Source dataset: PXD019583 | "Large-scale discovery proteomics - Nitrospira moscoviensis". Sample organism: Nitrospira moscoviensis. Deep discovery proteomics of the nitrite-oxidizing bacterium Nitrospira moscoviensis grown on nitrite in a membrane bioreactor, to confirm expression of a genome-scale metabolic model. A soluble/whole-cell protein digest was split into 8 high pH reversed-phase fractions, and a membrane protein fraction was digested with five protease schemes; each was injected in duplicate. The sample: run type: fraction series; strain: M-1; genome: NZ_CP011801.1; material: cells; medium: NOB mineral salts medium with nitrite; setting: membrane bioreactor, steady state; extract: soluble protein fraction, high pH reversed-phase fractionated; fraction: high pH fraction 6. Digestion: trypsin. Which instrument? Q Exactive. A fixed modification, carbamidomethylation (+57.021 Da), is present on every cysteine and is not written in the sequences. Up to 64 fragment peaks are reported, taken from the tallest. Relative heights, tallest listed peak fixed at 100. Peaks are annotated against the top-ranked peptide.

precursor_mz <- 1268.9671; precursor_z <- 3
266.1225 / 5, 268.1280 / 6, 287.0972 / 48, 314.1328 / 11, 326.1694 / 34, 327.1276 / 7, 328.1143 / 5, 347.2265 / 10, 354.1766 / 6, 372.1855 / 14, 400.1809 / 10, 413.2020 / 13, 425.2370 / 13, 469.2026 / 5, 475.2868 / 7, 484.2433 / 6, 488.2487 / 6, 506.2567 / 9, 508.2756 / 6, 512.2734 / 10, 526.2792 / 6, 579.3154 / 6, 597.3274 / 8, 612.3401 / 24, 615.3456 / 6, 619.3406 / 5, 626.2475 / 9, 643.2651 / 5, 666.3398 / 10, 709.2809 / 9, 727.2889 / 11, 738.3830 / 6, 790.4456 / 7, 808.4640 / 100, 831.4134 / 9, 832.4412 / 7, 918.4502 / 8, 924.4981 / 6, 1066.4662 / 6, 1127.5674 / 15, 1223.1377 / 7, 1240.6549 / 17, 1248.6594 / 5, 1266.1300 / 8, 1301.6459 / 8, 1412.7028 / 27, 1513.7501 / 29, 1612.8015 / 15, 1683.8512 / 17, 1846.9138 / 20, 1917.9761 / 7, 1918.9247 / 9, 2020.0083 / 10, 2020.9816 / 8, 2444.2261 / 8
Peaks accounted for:
266.1225: int HQ
287.0972: b3
314.1328: int SPE
326.1694: int PEV
347.2265: y3
372.1855: a4
400.1809: b4
413.2020: int SPEV
425.2370: int PEVV
475.2868: y4
526.2792: int PEVVT
612.3401: y5
626.2475: b6-17
643.2651: b6
727.2889: b7-17
790.4456: y7-18
808.4640: y7
1127.5674: y10
1240.6549: y11
1412.7028: y13
1513.7501: y14
1612.8015: y15
1683.8512: y16
1846.9138: y17
1917.9761: y18
Peptide candidates:
1. NDGINETLSFLASPEVVTAYAVTGDLGFDPVHQTVK | 0.90
Error: -2.6 ppm | Explained intensity: 69% | Bond coverage: 15 of 35 | Protein match: Aconitate hydratase A (acnA, A0A0K2G845) | Organism: Nitrospira moscoviensis | Precursor neutral mass: 3803.879 Da | Order taken from the database: N1-G3, N5-E6, T7-T18, G24-D25, G27-D29, P30-V31, T34-K36